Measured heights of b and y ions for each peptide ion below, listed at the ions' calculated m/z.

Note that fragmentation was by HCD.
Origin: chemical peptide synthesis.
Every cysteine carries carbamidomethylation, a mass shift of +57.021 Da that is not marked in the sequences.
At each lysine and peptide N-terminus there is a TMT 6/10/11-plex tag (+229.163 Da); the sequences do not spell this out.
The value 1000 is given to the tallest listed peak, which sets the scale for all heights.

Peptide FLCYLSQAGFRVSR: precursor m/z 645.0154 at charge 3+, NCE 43
(175.119,580) "y1"
(259.164,10) "y4++"
(262.151,150) "y2"
(332.698,30) "y5++"
(361.219,230) "y3"
(377.239,560) "b1"
(396.727,50) "y7++"
(460.757,40) "y8++"
(490.323,650) "b2"
(504.273,70) "y9++"
(560.815,50) "y10++"
(642.346,90) "y11++"
(650.353,1000) "b3"
(721.410,60) "y6"
(778.904,140) "y13++"
(786.913,40) "b11++"
(792.448,60) "y7"
(813.417,460) "b4"
(879.964,90) "b13++"
(920.506,30) "y8"
(926.501,110) "b5"
(1007.538,70) "y9"
(1013.533,50) "b6"
(1120.622,20) "y10"

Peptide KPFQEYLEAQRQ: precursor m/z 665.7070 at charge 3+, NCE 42
(147.076,170) "y1"
(294.218,380) "b1++"
(303.178,120) "y2"
(342.744,60) "b2++"
(416.278,250) "b3++"
(431.236,90) "y3"
(480.308,400) "b4++"
(544.829,1000) "b5++"
(587.428,440) "b1"
(626.361,610) "b6++"
(631.316,230) "y5"
(682.903,270) "b7++"
(744.400,200) "y6"
(747.424,240) "b8++"
(782.942,50) "b9++"
(831.549,40) "b3"
(846.972,30) "b10++"
(907.463,250) "y7"
(959.608,40) "b4"
(1036.506,170) "y8"
(1088.651,40) "b5"
(1164.564,90) "y9"
(1251.714,30) "b6"
(1311.633,30) "y10"
(1408.686,300) "y11"

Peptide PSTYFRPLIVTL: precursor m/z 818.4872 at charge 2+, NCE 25
(233.150,170) "y2"
(414.255,100) "b2"
(491.271,180) "b6++"
(515.303,130) "b3"
(596.340,90) "b8++"
(652.882,500) "b9++"
(655.439,90) "y6"
(678.366,100) "b4"
(702.416,930) "b10++"
(752.940,1000) "b11++"
(958.608,80) "y8"
(981.536,140) "b6"
(1121.672,100) "y9"
(1309.751,120) "y11"

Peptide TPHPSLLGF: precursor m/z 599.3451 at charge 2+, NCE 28
(166.086,140) "y1"
(223.108,30) "y2"
(331.218,60) "b1"
(331.695,20) "b4++"
(336.192,30) "y3"
(375.211,440) "b5++"
(431.753,770) "b6++"
(449.276,20) "y4"
(488.295,1000) "b7++"
(516.806,550) "b8++"
(565.330,640) "b3"
(633.361,260) "y6"
(749.414,40) "b5"
(862.498,50) "b6"

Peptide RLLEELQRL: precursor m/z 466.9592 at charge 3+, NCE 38
(132.102,167) "y1"
(193.639,500) "b1++"
(250.181,56) "b2++"
(288.203,167) "y2"
(306.723,111) "b3++"
(371.245,389) "b4++"
(386.271,56) "b1"
(416.262,778) "y3"
(435.766,1000) "b5++"
(492.308,444) "b6++"
(529.346,556) "y4"
(556.337,389) "b7++"
(658.388,500) "y5"
(741.482,56) "b4"
(787.431,389) "y6"
(870.525,167) "b5"
(900.515,111) "y7"
(983.609,56) "b6"

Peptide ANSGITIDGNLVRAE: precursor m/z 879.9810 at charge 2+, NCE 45
(148.060,40) "y1"
(219.098,60) "y2"
(301.207,400) "b1"
(375.199,140) "y3"
(415.250,290) "b2"
(502.282,210) "b3"
(559.304,530) "b4"
(587.351,60) "y5"
(672.388,350) "b5"
(701.394,30) "y6"
(758.416,1000) "y7"
(773.435,290) "b6"
(873.442,50) "y8"
(886.520,50) "b7"
(986.527,30) "y9"
(1001.547,110) "b8"
(1058.568,60) "b9"
(1087.574,30) "y10"
(1172.611,70) "b10"
(1257.680,20) "y12"
(1344.712,10) "y13"